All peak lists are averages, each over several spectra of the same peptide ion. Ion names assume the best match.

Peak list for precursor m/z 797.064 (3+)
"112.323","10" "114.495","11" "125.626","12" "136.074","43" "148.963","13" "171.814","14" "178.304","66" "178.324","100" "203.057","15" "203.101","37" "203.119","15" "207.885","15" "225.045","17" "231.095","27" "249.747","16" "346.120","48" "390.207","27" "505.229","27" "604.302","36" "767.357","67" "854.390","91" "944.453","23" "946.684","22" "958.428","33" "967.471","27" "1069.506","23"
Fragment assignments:
  854.390 y7
  767.357 y6
  346.120 b3
  136.074 imm(Y)
  203.101 a2
  604.302 y5
  505.229 y4
  967.471 y8
  390.207 y3
  231.095 b2
  944.453 b9
Proposed peptide: TEDISAVIDYLTTLSYVDNTR
Estimated probability: 90%
Could also be: none
Formula: C104H165N25O39
Calculated mass: 2388.1697 Da
Bonds covered: 9 of 20
Organism: Escherichia coli
Residues the ladder does not order: T1-E2, I4-D9, Y10-T13, N19-R21

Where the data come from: The sample material stems from Escherichia coli. The fragments were produced by HCD.